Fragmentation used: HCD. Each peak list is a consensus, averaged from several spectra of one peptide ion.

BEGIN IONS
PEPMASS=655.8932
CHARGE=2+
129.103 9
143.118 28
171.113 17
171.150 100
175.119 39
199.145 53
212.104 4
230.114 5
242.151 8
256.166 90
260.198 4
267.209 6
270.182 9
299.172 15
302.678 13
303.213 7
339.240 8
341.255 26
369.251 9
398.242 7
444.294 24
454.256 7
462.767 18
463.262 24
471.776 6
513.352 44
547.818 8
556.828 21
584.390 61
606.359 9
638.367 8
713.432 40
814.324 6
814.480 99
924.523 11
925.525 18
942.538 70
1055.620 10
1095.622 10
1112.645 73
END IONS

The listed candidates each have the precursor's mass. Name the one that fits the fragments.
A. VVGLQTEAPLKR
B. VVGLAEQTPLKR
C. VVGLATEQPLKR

(A)

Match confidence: 99%
Peak identities: 175.12 (y1 +R), 303.21 (y2 +K), 513.35 (y4 +PL), 584.39 (y5 +A), 713.43 (y6 +E), 814.48 (y7 +T), 942.54 (y8 +Q), 471.78 (y8²⁺), 1055.62 (y9 +L), 1112.65 (y10 +G), 556.83 (y10²⁺), 606.36 (y11²⁺ +V), 199.15 (b2 +VV), 256.17 (b3 +G), 369.25 (b4 +L), 924.52 (y8-H2O), 462.77 (y8-H2O²⁺), 463.26 (y8-NH3²⁺), 1095.62 (y10-NH3), 547.82 (y10-H2O²⁺), 171.15 (a2), 341.26 (a4), 143.12 (internal GL-CO), 171.11 (internal GL), 212.10 (internal QT-H2O), 230.11 (internal QT), 242.15 (internal LQ), 270.18 (internal VGL), 299.17 (internal GLQ), 339.24 (internal PLK), 398.24 (internal VGLQ)